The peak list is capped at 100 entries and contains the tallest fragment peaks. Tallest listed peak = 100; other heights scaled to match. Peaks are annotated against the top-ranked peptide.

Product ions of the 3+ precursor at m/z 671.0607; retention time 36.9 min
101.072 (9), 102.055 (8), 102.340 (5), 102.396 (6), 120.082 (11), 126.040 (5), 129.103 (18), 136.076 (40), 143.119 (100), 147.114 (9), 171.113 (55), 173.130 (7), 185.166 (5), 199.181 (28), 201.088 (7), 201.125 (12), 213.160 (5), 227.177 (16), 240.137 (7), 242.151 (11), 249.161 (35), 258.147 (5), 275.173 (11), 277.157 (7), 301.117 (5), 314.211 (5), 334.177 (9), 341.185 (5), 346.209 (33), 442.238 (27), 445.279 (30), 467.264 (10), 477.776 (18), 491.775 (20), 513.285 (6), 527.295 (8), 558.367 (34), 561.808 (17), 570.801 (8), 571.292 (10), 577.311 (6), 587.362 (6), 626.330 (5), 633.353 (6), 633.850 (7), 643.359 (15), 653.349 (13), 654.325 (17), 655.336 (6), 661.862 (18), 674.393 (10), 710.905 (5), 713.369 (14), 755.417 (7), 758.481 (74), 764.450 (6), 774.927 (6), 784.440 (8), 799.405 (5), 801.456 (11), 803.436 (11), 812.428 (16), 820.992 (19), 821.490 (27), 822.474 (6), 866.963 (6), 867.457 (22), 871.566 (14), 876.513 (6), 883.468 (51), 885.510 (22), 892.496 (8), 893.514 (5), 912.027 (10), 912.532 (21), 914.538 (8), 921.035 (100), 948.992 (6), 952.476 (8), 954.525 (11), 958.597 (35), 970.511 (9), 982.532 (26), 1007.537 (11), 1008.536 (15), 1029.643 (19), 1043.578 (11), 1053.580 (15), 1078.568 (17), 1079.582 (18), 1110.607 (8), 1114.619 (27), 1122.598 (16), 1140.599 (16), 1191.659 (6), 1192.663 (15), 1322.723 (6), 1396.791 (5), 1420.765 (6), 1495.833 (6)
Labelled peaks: 147.114 (y1 +K); 275.173 (y2 +Q); 346.209 (y3 +A); 445.279 (y4 +V); 558.367 (y5 +L); 758.481 (y7 +SI); 871.566 (y8 +L); 958.597 (y9 +S); 1029.643 (y10 +A); 764.450 (y14^2+); 820.992 (y15^2+ +L); 885.510 (y16^2+ +E); 921.035 (y17^2+ +A); 171.113 (b2 +AV); 242.151 (b3 +A); 755.417 (b7); 883.468 (b8 +Q); 442.238 (b8^2+); 982.532 (b9 +V); 491.775 (b9^2+); 1053.580 (b10 +A); 527.295 (b10^2+); 1140.599 (b11 +S); 570.801 (b11^2+); 129.103 (y1-18); 258.147 (y2-17); 876.513 (y16-18^2+); 912.027 (y17-18^2+); 912.532 (y17-17^2+); 1122.598 (b11-18); 561.808 (b11-18^2+); 1322.723 (b13-18); 661.862 (b13-18^2+); 143.119 (a2); 173.130 (internal SL-28); 185.166 (internal LV-28); 199.181 (internal IL-28); 201.088 (internal AE); 201.125 (internal SL); 213.160 (internal LV); 227.177 (internal IL); 314.211 (internal LSI); 101.072 (immonium Q); 102.055 (immonium E); 821.490 (y15^2+ isotope)
Rank 1: AVAELRDQVASLSILVAQK
Confidence in the match: firm
Runners-up: none close
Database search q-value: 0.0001
Precursor neutral mass: 2010.160 Da

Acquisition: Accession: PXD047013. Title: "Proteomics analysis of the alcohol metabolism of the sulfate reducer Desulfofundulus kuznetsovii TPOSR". Derived from Desulfofundulus sp. TPOSR. The sample: strain: TPOSR (DSM 110707); genome: GCF_011393055.1; material: cells; treatment: lactate (20 mM) as electron donor; time: mid-exponential phase. The protease used was trypsin. Acquisition details: instrument Orbitrap Exploris 480, fragmentation HCD.